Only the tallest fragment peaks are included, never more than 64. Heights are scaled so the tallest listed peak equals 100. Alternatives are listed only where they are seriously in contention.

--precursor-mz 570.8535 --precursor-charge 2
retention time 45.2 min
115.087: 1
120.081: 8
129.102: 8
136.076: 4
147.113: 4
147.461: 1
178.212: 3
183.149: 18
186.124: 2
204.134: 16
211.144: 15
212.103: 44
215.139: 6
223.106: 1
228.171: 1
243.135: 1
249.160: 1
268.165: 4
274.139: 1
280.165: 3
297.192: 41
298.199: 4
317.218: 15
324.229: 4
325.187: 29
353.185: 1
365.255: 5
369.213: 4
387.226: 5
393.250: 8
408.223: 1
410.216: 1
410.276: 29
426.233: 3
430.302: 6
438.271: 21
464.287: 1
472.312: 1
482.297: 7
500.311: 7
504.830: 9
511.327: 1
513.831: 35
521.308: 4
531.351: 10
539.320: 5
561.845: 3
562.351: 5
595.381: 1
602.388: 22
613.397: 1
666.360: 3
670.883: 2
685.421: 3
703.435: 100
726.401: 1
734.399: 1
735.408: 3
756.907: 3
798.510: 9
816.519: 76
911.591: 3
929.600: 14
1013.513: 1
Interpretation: GGPLLTATLLGK, 0.99
Formula: C52H93N13O15
Share of listed intensity explained: 86%
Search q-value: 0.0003
Peptide ends: one end was not made by the enzyme
Order not shown by the fragments: none
Matched peaks: 703.435: y7, 816.519: y8, 212.103: b3, 297.192: a4, 513.831: y10^2, 410.276: a5, 325.187: b4, 602.388: y6, 438.271: b5, 183.149: int(PL-CO), 204.134: y2, 211.144: int(PL), 317.218: y3, 929.600: y9, 531.351: y5, 798.510: y8-H2O, 504.830: y10-H2O^2, 129.102: y1-H2O, 215.139: int(LT), 430.302: y4, 539.320: b6, 387.226: int(LTAT), 324.229: int(PLL), 298.199: a4 M+1, 147.113: y1, 521.308: b6-H2O, 268.165: int(GPL), 685.421: y7-H2O, 561.845: parent-H2O^2, 911.591: y9-H2O, 186.124: y2-H2O, 511.327: a6, 274.139: int(TAT)

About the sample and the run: Conditions of this sample: run type: standard; material: synthetic tryptic peptide pool. Fragmentation was carried out by HCD, with Orbitrap Fusion ETD as the instrument. Material: synthetic peptides.